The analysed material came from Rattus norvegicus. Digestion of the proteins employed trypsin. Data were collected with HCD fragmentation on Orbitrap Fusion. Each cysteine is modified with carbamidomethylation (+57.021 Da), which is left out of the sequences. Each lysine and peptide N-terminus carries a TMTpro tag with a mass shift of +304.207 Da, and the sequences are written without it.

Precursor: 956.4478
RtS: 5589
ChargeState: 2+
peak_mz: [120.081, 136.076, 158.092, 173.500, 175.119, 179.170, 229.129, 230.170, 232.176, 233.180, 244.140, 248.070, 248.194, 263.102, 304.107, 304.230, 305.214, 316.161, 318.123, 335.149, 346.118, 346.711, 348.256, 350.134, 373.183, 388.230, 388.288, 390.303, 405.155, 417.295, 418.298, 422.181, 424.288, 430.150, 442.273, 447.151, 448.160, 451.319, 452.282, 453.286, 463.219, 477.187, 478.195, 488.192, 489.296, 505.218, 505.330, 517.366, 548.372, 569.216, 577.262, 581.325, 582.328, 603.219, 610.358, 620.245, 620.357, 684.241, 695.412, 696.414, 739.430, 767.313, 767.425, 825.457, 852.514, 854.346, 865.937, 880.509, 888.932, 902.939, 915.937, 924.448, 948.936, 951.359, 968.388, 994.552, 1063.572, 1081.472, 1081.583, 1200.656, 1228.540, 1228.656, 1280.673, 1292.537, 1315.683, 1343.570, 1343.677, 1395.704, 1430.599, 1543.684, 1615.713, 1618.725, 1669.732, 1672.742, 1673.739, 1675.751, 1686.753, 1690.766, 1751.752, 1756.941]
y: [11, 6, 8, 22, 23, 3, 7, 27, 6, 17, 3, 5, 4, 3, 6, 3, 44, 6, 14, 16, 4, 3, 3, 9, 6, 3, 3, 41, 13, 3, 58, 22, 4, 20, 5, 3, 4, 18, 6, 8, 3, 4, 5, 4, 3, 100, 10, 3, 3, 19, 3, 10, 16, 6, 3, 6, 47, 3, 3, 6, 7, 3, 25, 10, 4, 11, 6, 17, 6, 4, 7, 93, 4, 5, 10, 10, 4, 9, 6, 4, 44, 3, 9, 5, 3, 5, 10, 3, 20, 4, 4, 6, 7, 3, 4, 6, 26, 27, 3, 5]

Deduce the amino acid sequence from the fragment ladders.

The precursor is at m/z 956.4478, its charge is 2+, and its neutral mass is 1910.881 Da.

Reading the y ions from the C-terminus, with water plus a proton (19.018) as the start:
y1 175.119: +156.101 = R
y2 335.149: +160.030 = C(+57.02)
y3 422.181: +87.032 = S
y4 569.216: +147.035 = M(+15.99)
y5 684.241: +115.025 = D
y ion 1292.537: +608.296 = unidentified residues
From: last y ion; to: whole peptide (MH+); difference: 619.35 = unidentified residues

b series read N-terminus first; origin at a proton (1.007):
b1 418.298: +417.291 = L/I with the terminal +304.21
b2 505.330: +87.032 = S
b3 620.357: +115.027 = D
b4 767.425: +147.068 = F
b5 880.509: +113.084 = L/I
b6 994.552: +114.043 = N
b7 1081.583: +87.031 = S
b8 1228.656: +147.073 = F
b9 1343.677: +115.021 = D

Match = ISDFLNSFDM[+15.9949]SCR, mass (calc.) = 1910.883 Da. The ladders do not distinguish L from I.

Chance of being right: 0.99
Labelled peaks:
120.081,Imm-F
158.092,y1-NH3+
175.119,y1+
305.214,whole tag
318.123,y2-NH3+
335.149,y2+
350.134,int(SDF)
390.303,a1+
405.155,y3-NH3+
418.298,b1+
422.181,y3+
463.219,int(SDFL)
505.218,y4-CH4SO+
505.330,b2+
569.216,y4+
620.245,y5-CH4SO+
620.357,b3+
684.241,y5+
739.430,a4+
767.313,y6-CH4SO+
767.425,b4+
852.514,a5+
854.346,y7-CH4SO+
880.509,b5+
924.448,p-CH4SO++
968.388,y8-CH4SO+
994.552,b6+
1063.572,b7-H2O+
1081.472,y9-CH4SO+
1081.583,b7+
1200.656,a8+
1228.540,y10-CH4SO+
1228.656,b8+
1292.537,y10+
1315.683,a9+
1343.570,y11-CH4SO+
1343.677,b9+
1430.599,y12-CH4SO+